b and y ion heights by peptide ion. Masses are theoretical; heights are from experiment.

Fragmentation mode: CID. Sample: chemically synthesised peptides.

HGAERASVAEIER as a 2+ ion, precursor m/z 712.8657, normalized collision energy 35
mz[266.125]=4 = b3
mz[304.162]=4 = y2
mz[355.172]=2 = b7 2+
mz[395.167]=12 = b4
mz[404.707]=4 = b8 2+
mz[417.246]=58 = y3
mz[440.225]=10 = b9 2+
mz[504.746]=49 = b10 2+
mz[515.786]=62 = y9 2+
mz[546.288]=6 = y4
mz[551.268]=16 = b5
mz[561.289]=16 = b11 2+
mz[580.307]=6 = y10 2+
mz[615.826]=14 = y11 2+
mz[617.325]=22 = y5
mz[622.306]=5 = b6
mz[625.810]=18 = b12 2+
mz[644.336]=14 = y12 2+
mz[716.394]=7 = y6
mz[803.426]=29 = y7
mz[808.406]=11 = b8
mz[874.463]=76 = y8
mz[879.443]=18 = b9
mz[1008.486]=100 = b10
mz[1030.564]=10 = y9
mz[1121.570]=15 = b11
mz[1250.612]=95 = b12

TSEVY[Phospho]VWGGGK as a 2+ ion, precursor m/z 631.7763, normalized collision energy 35
mz[189.087]=3 = b2
mz[204.134]=2 = y2
mz[261.156]=6 = y3
mz[318.177]=43 = y4
mz[417.198]=15 = b4
mz[423.681]=2 = y7 2+
mz[473.215]=6 = y8 2+
mz[504.257]=41 = y5
mz[537.736]=30 = y9 2+
mz[581.252]=15 = y10 2+
mz[603.325]=37 = y6
mz[660.228]=11 = b5
mz[759.296]=13 = b6
mz[846.355]=100 = y7
mz[945.423]=70 = y8
mz[1002.397]=5 = b8
mz[1059.418]=2 = b9
mz[1074.466]=9 = y9
mz[1116.440]=2 = b10
mz[1161.498]=1 = y10

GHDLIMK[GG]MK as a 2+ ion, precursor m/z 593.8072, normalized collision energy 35
mz[195.088]=33 = b2
mz[278.153]=10 = y2
mz[310.115]=40 = b3
mz[423.199]=39 = b4
mz[455.234]=2 = b7 2+
mz[496.767]=1 = y7 2+
mz[520.291]=38 = y3
mz[536.283]=76 = b5
mz[565.296]=22 = y8 2+
mz[651.332]=93 = y4
mz[667.323]=25 = b6
mz[764.416]=71 = y5
mz[877.500]=52 = y6
mz[909.461]=16 = b7
mz[992.527]=100 = y7
mz[1040.502]=18 = b8

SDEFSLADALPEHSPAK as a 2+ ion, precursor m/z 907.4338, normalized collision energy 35
mz[315.203]=4 = y3
mz[332.109]=6 = b3
mz[402.235]=6 = y4
mz[439.740]=3 = y8 2+
mz[479.177]=4 = b4
mz[532.772]=1 = y10 2+
mz[539.294]=5 = y5
mz[566.209]=2 = b5
mz[568.291]=2 = y11 2+
mz[624.833]=2 = y12 2+
mz[668.336]=6 = y6
mz[679.293]=5 = b6
mz[741.883]=11 = y14 2+
mz[750.330]=5 = b7
mz[765.389]=100 = y7
mz[806.404]=16 = y15 2+
mz[834.381]=1 = b16 2+
mz[863.918]=4 = y16 2+
mz[865.357]=8 = b8
mz[878.473]=26 = y8
mz[936.395]=9 = b9
mz[949.510]=34 = y9
mz[1049.479]=13 = b10
mz[1064.537]=38 = y10
mz[1135.574]=46 = y11
mz[1248.658]=12 = y12
mz[1335.690]=10 = y13
mz[1412.633]=8 = b13
mz[1482.759]=2 = y14
mz[1499.665]=7 = b14
mz[1667.755]=2 = b16